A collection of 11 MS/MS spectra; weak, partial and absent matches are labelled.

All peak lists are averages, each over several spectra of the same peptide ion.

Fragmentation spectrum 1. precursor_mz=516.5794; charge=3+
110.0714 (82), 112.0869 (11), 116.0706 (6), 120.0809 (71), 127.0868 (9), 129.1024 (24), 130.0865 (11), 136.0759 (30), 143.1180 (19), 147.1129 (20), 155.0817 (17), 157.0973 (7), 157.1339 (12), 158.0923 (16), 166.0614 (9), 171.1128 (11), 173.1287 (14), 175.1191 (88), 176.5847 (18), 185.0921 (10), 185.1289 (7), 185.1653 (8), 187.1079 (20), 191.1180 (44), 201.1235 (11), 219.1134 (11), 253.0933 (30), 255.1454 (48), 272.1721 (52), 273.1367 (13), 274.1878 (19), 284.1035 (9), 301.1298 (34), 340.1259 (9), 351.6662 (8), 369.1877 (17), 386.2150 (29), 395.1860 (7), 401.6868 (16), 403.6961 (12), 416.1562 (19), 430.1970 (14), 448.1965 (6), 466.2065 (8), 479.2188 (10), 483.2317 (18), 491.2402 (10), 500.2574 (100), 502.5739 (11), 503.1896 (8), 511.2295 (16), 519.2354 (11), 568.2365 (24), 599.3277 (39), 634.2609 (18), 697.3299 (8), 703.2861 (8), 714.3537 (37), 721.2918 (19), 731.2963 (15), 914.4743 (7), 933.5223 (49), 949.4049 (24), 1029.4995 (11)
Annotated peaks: 110.0714 = Imm-H, 112.0869 = Imm-R-17, 120.0809 = Imm-F, 136.0759 = Imm-Y, 158.0923 = y1-17, 173.1287 = internal SL-28, 175.1191 = y1, 191.1180 = a2, 201.1235 = internal SL, 219.1134 = b2, 253.0933 = internal HD, 255.1454 = y2-17, 272.1721 = y2, 273.1367 = internal YH-28, 301.1298 = internal YH, 340.1259 = internal HDS, 369.1877 = y3-17, 386.2150 = y3, 416.1562 = internal YHD, 448.1965 = internal FYH, 466.2065 = b8-18^2+, 483.2317 = y4-17, 491.2402 = a4, 500.2574 = y4, 503.1896 = internal YHDS, 519.2354 = b4, 599.3277 = y5, 634.2609 = b5, 697.3299 = y6-17, 703.2861 = b6-18, 714.3537 = y6, 721.2918 = b6, 914.4743 = y8, 949.4049 = b8, 1029.4995 = y9
Call: AFYHDSLDVNNPR
Assignment confidence: 99%
Molecular formula: C68H98N20O22
Theoretical neutral mass: 1546.7165 Da
Protein: Citrate synthase (gltA, P0ABH7)
Order not fixed by the main ion series: A1-F2, Y3-H4

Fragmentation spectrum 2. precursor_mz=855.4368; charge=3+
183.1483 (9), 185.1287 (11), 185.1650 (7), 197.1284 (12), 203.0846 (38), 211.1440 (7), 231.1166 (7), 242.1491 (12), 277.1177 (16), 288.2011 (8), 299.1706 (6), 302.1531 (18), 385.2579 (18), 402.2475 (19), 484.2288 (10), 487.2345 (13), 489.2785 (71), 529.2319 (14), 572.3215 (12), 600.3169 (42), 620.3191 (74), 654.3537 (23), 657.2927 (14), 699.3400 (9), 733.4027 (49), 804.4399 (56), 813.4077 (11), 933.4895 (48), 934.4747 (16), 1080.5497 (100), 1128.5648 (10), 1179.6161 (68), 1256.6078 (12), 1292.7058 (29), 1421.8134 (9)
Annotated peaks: 185.1287 = internal AL, 242.1491 = internal QI, 277.1177 = internal FE, 288.2011 = y2, 299.1706 = internal QGI, 302.1531 = y5-17^2+, 402.2475 = y3, 489.2785 = y4, 620.3191 = y5, 733.4027 = y6, 804.4399 = y7, 933.4895 = y8, 1080.5497 = y9, 1179.6161 = y10, 1292.7058 = y11
Call: AM(ox)VQGITQNNAQIVFEALMSNLR
Assignment confidence: 90%
Molecular formula: C109H182N32O35S2
Theoretical neutral mass: 2563.2887 Da
Protein: Periplasmic chaperone PpiD (ppiD, P0ADY1)
Order not fixed by the main ion series: A1-Q12, L22-R23

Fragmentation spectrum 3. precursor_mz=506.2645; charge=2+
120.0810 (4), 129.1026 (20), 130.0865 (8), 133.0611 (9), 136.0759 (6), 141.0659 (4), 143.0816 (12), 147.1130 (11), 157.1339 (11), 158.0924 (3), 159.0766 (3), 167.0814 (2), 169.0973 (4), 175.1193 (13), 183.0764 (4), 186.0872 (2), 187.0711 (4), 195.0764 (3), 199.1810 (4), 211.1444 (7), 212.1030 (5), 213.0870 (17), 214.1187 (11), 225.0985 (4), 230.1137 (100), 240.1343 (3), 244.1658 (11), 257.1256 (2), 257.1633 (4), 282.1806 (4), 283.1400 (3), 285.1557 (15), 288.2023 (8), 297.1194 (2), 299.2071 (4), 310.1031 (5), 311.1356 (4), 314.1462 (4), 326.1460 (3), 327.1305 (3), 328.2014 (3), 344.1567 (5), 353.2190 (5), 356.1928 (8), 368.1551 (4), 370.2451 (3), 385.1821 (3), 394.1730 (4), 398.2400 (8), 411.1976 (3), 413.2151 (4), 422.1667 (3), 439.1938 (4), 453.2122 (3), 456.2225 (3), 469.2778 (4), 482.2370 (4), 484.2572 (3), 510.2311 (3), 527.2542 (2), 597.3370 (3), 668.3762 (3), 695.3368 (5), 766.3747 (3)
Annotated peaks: 133.0611 = y1, 143.0816 = b2, 212.1030 = y2-18, 213.0870 = y2-17, 214.1187 = internal AAA, 230.1137 = y2, 283.1400 = internal ANP, 314.1462 = internal QAN, 326.1460 = y3-18, 327.1305 = y3-17, 344.1567 = y3, 370.2451 = a5, 385.1821 = internal AQAN, 398.2400 = b5, 411.1976 = internal QANP, 469.2778 = b6, 597.3370 = b7, 668.3762 = b8
Call: AAIAAAQANPN
Assignment confidence: 99%
Molecular formula: C42H70N14O15
Theoretical neutral mass: 1010.5145 Da
Protein: Fumarate reductase flavoprotein subunit (frdA, P00363)
Order not fixed by the main ion series: I3-A5

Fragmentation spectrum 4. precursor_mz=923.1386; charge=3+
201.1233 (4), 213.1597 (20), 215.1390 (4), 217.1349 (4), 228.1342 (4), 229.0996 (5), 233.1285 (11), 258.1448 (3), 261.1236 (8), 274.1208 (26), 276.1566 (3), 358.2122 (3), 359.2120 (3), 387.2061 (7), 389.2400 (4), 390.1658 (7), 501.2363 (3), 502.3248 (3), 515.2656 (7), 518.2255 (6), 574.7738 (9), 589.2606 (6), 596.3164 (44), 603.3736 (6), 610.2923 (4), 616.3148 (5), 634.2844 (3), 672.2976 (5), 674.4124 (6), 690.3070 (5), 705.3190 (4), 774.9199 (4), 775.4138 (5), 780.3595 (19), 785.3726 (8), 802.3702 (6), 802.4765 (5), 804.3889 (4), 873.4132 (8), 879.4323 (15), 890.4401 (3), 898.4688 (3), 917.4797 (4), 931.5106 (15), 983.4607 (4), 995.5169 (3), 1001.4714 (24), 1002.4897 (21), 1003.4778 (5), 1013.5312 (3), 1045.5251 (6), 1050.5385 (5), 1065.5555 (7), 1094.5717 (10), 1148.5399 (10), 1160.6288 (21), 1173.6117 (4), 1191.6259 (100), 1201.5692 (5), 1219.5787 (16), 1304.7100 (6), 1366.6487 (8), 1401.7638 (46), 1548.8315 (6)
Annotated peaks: 215.1390 = internal TL, 233.1285 = internal PY-28, 258.1448 = y2-18, 261.1236 = internal PY, 274.1208 = b3, 276.1566 = y2, 358.2122 = internal FPI, 359.2120 = a4, 387.2061 = b4, 389.2400 = y3, 390.1658 = internal PYE, 502.3248 = y4, 515.2656 = b5, 518.2255 = internal PYEQ, 589.2606 = internal PYEQA, 596.3164 = y10^2+, 603.3736 = y5, 616.3148 = b6, 674.4124 = y6, 690.3070 = internal PYEQAT, 774.9199 = y13^2+, 775.4138 = y13^2+ iso1, 802.3702 = b8, 873.4132 = b9, 931.5106 = y8, 983.4607 = b10-18, 1001.4714 = b10, 1002.4897 = b10 iso1, 1003.4778 = b10 iso2, 1094.5717 = y9, 1148.5399 = b11, 1173.6117 = y10-18, 1191.6259 = y10, 1201.5692 = b12-18, 1219.5787 = b12, 1304.7100 = y11, 1366.6487 = b13, 1401.7638 = y12, 1548.8315 = y13
Call: AAMLQTGEAQFAFPIPYEQATLLEK
Assignment confidence: 99%
Molecular formula: C127H195N29O38S
Theoretical neutral mass: 2766.3939 Da
Protein: Glutathione-binding protein GsiB (gsiB, P75797)
Order not fixed by the main ion series: A1-M3, G7-E8, E18-Q19, E24-K25

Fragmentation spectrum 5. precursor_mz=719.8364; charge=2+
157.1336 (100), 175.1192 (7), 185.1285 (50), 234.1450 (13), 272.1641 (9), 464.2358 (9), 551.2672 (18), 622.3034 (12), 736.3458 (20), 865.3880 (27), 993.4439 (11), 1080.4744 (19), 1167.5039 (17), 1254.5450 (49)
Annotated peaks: 157.1336 = a2, 185.1285 = b2, 234.1450 = y2, 464.2358 = y4, 551.2672 = y5, 622.3034 = y6, 736.3458 = y7, 865.3880 = y8, 993.4439 = y9, 1080.4744 = y10, 1167.5039 = y11, 1254.5450 = y12
Call: AISSSQENASTESK
Assignment confidence: 99%
Molecular formula: C56H95N17O27
Theoretical neutral mass: 1437.6583 Da
Protein: Multidrug resistance protein MdtE (mdtE, P37636)
Order not fixed by the main ion series: A1-I2, T11-E12, S13-K14

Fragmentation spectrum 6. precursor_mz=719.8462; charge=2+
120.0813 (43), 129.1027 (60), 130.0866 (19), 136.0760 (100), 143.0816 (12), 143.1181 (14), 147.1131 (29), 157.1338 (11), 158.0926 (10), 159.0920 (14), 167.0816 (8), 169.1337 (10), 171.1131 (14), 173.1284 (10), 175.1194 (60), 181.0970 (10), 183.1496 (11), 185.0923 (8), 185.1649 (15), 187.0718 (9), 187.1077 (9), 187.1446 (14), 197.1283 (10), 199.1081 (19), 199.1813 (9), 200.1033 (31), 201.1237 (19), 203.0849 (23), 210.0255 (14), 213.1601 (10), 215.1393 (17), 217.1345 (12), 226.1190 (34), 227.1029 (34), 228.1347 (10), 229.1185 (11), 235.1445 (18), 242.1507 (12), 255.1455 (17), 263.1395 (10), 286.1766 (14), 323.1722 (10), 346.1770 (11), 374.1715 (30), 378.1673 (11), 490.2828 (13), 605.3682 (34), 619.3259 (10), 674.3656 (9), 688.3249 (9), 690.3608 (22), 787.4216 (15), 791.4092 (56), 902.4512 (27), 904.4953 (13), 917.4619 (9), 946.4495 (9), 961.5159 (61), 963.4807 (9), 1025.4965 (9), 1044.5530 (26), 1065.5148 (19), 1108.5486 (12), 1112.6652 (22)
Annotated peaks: 143.0816 = b2, 158.0926 = y1-17, 175.1194 = y1, 200.1033 = b3, 286.1766 = internal LTA, 374.1715 = internal EML, 490.2828 = y4, 619.3259 = y5, 690.3608 = y6, 791.4092 = y7, 904.4953 = y8, 961.5159 = y9, 1044.5530 = y10-64, 1108.5486 = y10
Call: AAGMM(ox)GLTAEMLAR
Assignment confidence: 98%
Molecular formula: C58H103N17O19S3
Theoretical neutral mass: 1437.6778 Da
Protein: 3-ketoacyl-CoA thiolase FadA (fadA, P21151)
Order not fixed by the main ion series: M11-A13

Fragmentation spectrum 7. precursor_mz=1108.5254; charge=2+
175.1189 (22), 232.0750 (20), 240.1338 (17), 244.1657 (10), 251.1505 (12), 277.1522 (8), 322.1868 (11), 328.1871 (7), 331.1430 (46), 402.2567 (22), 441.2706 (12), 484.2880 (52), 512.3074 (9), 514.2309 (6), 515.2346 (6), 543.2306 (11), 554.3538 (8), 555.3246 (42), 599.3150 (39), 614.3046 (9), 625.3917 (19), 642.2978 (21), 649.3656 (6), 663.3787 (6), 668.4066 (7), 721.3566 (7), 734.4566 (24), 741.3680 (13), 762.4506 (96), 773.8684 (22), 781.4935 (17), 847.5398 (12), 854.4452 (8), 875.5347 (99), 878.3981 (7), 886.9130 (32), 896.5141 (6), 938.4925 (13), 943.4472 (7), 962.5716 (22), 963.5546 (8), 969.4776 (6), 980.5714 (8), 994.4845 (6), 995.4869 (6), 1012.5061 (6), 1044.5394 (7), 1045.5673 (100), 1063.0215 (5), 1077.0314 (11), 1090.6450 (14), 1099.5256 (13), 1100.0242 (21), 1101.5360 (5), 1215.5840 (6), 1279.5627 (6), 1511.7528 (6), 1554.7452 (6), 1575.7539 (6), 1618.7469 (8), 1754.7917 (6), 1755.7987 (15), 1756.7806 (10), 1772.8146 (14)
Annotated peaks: 175.1189 = y1, 232.0750 = b2, 331.1430 = b3, 402.2567 = y3, 514.2309 = internal PEGMV, 773.8684 = y14^2+, 878.3981 = y16-17^2+, 886.9130 = y16^2+, 943.4472 = y17^2+, 1099.5256 = precursor-18^2+, 1100.0242 = precursor-18^2+ iso1, 1755.7987 = y16-17, 1756.7806 = y16-17 iso1, 1772.8146 = y16
Call: AC(cam)VIPEGMVIGENAEEDARR
Assignment confidence: 90%
Molecular formula: C90H150N28O33S2
Theoretical neutral mass: 2215.0362 Da
Protein: Glucose-1-phosphate adenylyltransferase (glgC, P0A6V1)
Order not fixed by the main ion series: A1-C2, P5-E6, G7-D17, A18-R19

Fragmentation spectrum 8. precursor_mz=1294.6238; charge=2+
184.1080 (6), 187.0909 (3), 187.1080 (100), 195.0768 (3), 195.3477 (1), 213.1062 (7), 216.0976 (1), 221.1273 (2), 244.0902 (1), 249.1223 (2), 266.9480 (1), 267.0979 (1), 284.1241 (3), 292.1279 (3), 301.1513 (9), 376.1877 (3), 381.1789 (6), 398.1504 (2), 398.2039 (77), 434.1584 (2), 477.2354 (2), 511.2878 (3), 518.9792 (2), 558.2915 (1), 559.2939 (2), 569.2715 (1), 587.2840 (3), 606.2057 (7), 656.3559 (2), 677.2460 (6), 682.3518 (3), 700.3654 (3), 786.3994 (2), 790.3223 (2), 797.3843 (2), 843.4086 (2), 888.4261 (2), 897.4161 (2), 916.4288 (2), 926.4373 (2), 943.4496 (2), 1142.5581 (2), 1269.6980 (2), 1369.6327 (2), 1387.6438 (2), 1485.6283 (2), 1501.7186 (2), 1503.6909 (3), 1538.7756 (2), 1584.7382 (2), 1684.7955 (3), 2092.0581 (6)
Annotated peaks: 187.1080 = y2, 216.0976 = internal NE-28, 221.1273 = internal TF-28, 244.0902 = internal NE, 249.1223 = internal TF, 284.1241 = y3-17, 301.1513 = y3, 376.1877 = internal FID, 381.1789 = y4-17, 398.2039 = y4, 477.2354 = internal TFID, 511.2878 = y5, 559.2939 = a5, 569.2715 = b5-18, 587.2840 = b5, 682.3518 = b6-18, 700.3654 = b6, 797.3843 = b7-17, 943.4496 = b8, 1369.6327 = b12-18, 1387.6438 = b12, 1485.6283 = b13-17
Call: ALSEWLNEN(deam)TDLDVTFIDIPNPA
Assignment confidence: 80%
Not ruled out: ALSEWLN(deam)ENTDLDVTFIDIPNPA, 10%
Positional isomers that this scan does not fully resolve.
Protein: GTP cyclohydrolase 1 type 2 homolog (ybgI, P0AFP6)

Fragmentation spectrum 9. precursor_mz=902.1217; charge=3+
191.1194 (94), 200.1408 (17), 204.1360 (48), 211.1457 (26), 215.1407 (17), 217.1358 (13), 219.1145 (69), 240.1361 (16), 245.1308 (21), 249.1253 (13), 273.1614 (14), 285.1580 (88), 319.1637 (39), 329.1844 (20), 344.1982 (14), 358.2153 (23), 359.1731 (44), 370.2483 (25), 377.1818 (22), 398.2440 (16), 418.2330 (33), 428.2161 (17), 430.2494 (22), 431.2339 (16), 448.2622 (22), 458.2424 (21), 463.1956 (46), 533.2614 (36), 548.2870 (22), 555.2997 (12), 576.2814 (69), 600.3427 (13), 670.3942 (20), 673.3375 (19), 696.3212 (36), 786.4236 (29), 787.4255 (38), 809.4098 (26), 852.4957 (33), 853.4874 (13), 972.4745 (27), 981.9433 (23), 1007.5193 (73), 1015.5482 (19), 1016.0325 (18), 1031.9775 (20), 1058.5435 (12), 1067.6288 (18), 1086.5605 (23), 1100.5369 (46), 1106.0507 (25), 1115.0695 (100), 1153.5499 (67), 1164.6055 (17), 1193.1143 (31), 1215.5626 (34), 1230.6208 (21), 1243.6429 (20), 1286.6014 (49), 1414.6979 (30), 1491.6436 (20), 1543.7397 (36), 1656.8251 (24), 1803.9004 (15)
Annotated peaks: 191.1194 = a2, 200.1408 = internal KA, 204.1360 = y2, 211.1457 = internal PL, 219.1145 = b2, 249.1253 = internal FT, 319.1637 = y3, 329.1844 = internal EKA, 358.2153 = internal PLF, 359.1731 = b4-18, 377.1818 = b4, 418.2330 = y4, 458.2424 = b5-18, 600.3427 = internal PLFIE, 673.3375 = b8-18, 696.3212 = y6, 809.4098 = y7, 972.4745 = y8, 1007.5193 = y18^2+, 1086.5605 = b21^2+, 1100.5369 = y10, 1106.0507 = y21-18^2+, 1115.0695 = y21^2+, 1164.6055 = y22^2+, 1193.1143 = y23^2+, 1215.5626 = y11, 1243.6429 = y24^2+, 1286.6014 = y12, 1414.6979 = y13, 1543.7397 = y14, 1656.8251 = y15, 1803.9004 = y16
Call: AFTGVGGTPLFIEKADGAYLYDVDGK
Assignment confidence: 99%
Molecular formula: C125H186N28O39
Theoretical neutral mass: 2703.3432 Da
Protein: Glutamate-1-semialdehyde 2,1-aminomutase (hemL, P23893)
Order not fixed by the main ion series: A1-F2, G6-T8, P9-L10, G17-A18, G25-K26

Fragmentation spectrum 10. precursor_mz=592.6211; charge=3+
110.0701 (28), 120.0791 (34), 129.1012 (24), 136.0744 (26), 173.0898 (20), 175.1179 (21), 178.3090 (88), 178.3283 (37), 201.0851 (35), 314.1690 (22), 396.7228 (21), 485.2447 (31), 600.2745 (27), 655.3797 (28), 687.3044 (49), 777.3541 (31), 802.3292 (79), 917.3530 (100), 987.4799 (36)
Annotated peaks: 120.0791 = Imm-F, 136.0744 = Imm-Y, 173.0898 = a2, 175.1179 = y1, 201.0851 = b2, 314.1690 = b3, 485.2447 = y3, 600.2745 = y4, 687.3044 = y5, 802.3292 = y6, 917.3530 = y7
Call: AELLYGVIDN(deam)SDFYR
Assignment confidence: 99%
Molecular formula: C81H118N18O27
Theoretical neutral mass: 1774.8414 Da
Protein: Phosphoserine aminotransferase (serC, P23721)
Order not fixed by the main ion series: A1-E2, L4-I8, F13-Y14

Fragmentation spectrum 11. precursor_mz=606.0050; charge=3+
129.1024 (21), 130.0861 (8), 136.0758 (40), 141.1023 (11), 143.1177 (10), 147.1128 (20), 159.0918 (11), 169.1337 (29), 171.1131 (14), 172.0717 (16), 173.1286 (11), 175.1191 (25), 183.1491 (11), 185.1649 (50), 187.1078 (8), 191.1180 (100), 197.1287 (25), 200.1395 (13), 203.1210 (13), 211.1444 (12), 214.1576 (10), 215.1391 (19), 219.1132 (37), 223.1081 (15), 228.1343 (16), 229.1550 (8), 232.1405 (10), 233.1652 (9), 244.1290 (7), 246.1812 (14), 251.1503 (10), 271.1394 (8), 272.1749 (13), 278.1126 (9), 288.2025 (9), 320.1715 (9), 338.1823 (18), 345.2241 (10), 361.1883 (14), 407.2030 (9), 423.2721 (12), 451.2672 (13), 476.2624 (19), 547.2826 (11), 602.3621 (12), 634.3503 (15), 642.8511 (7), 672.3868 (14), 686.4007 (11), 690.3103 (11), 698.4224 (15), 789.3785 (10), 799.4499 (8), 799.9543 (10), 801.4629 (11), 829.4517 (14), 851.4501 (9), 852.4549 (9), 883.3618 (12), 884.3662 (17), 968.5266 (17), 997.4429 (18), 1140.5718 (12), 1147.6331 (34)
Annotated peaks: 129.1024 = y1-18, 130.0861 = y1-17, 136.0758 = Imm-Y, 147.1128 = y1, 191.1180 = a2, 219.1132 = b2, 229.1550 = y2-17, 246.1812 = y2, 320.1715 = internal SLH-18, 338.1823 = internal SLH, 451.2672 = internal LSLH, 642.8511 = y11^2+, 690.3103 = internal PTQYAE, 799.4499 = y14^2+, 799.9543 = y14^2+ iso1, 1147.6331 = y10
Call: AFLSLHPTQYAEVLVK
Assignment confidence: 90%
Molecular formula: C86H134N20O23
Theoretical neutral mass: 1814.9931 Da
Protein: Phosphoenolpyruvate carboxykinase (ATP) (pckA, P22259)
Order not fixed by the main ion series: A1-F2, L3-L5, P7-L14

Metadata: Origin (species): Escherichia coli. Fragmentation type: HCD.